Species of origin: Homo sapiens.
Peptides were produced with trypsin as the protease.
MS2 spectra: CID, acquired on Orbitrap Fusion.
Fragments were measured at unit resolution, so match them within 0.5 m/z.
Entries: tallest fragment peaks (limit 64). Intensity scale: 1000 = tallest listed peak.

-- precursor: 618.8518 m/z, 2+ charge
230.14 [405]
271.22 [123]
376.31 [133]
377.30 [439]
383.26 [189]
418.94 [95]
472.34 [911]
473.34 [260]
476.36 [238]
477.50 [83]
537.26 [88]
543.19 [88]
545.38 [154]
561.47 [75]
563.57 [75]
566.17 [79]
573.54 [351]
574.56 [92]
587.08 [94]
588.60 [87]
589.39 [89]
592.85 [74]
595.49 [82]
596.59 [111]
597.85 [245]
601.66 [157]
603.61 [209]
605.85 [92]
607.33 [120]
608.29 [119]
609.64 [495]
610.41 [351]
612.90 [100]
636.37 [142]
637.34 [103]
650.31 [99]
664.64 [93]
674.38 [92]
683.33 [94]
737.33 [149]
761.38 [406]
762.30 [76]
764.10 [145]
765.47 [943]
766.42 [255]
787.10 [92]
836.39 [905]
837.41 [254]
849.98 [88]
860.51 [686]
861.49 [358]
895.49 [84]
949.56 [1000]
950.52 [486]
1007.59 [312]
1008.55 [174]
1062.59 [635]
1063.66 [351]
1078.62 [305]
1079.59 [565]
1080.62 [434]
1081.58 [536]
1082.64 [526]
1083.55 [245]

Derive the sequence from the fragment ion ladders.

Precursor m/z 618.8518 at 2+ works out to 1235.689 Da neutral mass.

y-ion ladder, read starting at the C-terminus, from H2O plus a proton (19.018):
y ion 472.34: +453.32 = a gap that this step does not resolve
y ion 761.38: +289.04 = a gap that fits C(+57.02) + E (order open)
y ion 860.51: +99.13 = V
Step from the final y ion to the whole peptide (MH+): 376.19 = F with the terminal +229.16

The b ions, taken from the N-terminus, build up from a proton (1.007):
b1 377.30: +376.29 = F with the terminal +229.16
b2 476.36: +99.06 = V
b3 636.37: +160.01 = C(+57.02)
b4 765.47: +129.10 = E
b5 836.39: +70.92 = A
b6 949.56: +113.17 = L/I
b7 1062.59: +113.03 = L/I
From: last b ion; to: whole peptide (MH+ - H2O); difference: 156.10 = R

The peptide assignment is (tmt)-FVC(cam)EAILR, for which the calculated mass is 1235.690 Da. The steps do not tell L from I, so the letters chosen there are not shown by the ladders.

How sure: very strong
Peaks accounted for:
mz,ion
271.22,y2-NH3
377.30,b1
383.26,y3-H2O
472.34,y4
473.34,y4 13C
476.36,b2
477.50,b2 13C
609.64,prec-H2O²⁺
636.37,b3
761.38,y6
762.30,y6 13C
765.47,b4
766.42,b4 13C
836.39,b5
837.41,b5 13C
860.51,y7
861.49,y7 13C
949.56,b6
950.52,b6 13C
1062.59,b7
1063.66,b7 13C